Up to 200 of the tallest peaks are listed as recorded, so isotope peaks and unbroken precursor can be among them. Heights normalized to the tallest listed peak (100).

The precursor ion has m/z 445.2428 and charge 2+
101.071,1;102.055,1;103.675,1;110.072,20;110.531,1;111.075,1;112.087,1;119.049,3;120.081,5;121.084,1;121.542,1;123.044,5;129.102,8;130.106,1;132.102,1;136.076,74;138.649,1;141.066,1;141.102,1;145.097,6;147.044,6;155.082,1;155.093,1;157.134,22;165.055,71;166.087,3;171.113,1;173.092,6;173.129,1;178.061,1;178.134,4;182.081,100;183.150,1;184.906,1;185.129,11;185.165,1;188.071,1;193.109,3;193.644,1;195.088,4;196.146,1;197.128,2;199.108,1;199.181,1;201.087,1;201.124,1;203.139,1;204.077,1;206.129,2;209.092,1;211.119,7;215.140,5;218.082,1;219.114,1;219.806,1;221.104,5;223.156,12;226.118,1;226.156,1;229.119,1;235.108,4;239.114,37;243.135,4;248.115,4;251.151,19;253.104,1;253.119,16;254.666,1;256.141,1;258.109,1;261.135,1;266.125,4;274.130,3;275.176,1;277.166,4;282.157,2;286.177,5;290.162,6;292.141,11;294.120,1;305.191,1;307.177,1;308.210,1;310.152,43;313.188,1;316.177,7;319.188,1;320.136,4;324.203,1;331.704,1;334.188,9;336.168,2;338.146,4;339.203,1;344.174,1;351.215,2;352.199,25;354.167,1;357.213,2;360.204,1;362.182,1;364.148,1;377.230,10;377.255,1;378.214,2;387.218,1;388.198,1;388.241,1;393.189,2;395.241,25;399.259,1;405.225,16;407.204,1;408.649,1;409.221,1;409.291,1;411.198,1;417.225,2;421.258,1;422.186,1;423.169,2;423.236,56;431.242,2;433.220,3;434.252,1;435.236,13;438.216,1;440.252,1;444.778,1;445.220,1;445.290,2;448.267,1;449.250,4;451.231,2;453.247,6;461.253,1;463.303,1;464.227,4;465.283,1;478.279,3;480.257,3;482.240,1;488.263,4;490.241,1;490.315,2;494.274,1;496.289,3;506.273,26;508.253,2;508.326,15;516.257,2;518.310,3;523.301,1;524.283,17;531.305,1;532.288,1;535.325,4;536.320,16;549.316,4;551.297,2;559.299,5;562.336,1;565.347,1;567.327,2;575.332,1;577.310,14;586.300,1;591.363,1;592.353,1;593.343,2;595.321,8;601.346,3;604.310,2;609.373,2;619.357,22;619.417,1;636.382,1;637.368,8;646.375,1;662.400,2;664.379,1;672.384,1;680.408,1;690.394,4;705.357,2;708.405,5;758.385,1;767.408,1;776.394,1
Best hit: LATHITAY, probability 99%
Mods: none; Chemical formula: C41H64N10O12; Precursor mass error: +0.6 ppm; Protein: Complex I assembly factor TIMMDC1, mitochondrial (CELE_Y38F2AR.3, I2HAE1); Location: 159-166
Matched peaks: 110.072 -> Imm-H, 111.075 -> Imm-H isotope, 136.076 -> Imm-Y, 145.097 -> internal AT-CO, 155.082 -> internal AT-H2O, 157.134 -> a2, 173.092 -> internal AT, 182.081 -> y1, 185.129 -> b2, 197.128 -> internal IT-H2O, 211.119 -> internal TH-CO, 215.140 -> internal IT, 221.104 -> internal TH-H2O, 223.156 -> internal HI-CO, 235.108 -> y2-H2O, 239.114 -> internal TH, 251.151 -> internal HI, 253.119 -> y2, 286.177 -> b3, 292.141 -> internal ATH-H2O, 310.152 -> internal ATH, 319.188 -> b6++, 334.188 -> internal THI-H2O, 344.174 -> y6-H2O++, 352.199 -> internal THI, 354.167 -> y3, 395.241 -> a4, 405.225 -> b4-H2O, 423.236 -> b4, 453.247 -> internal THIT, 508.326 -> a5, 518.310 -> b5-H2O, 536.320 -> b5, 586.300 -> y5-H2O, 604.310 -> y5, 609.373 -> a6, 619.357 -> b6-H2O, 637.368 -> b6, 680.408 -> a7, 690.394 -> b7-H2O, 705.357 -> y6, 708.405 -> b7, 758.385 -> y7-H2O, 776.394 -> y7

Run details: Organism of origin: Caenorhabditis elegans. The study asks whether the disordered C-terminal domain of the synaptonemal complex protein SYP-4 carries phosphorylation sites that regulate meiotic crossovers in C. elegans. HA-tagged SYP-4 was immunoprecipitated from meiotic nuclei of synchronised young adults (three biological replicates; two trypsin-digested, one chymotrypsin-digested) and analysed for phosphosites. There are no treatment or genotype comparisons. Recorded for this sample: strain: syp-4::ha(ie29); gfp::cosa-1(meIs8); genotype: HA-tagged SYP-4, GFP-tagged COSA-1; material: meiotic nuclei from germline; time: young adult (48 hours after L1); medium: peptone-enriched nematode growth medium with E. coli OP50; treatment: bait: anti-HA antibody (SYP-4::HA); extract: anti-HA immunoprecipitation, in-gel digestion. The proteins had been digested by chymotrypsin.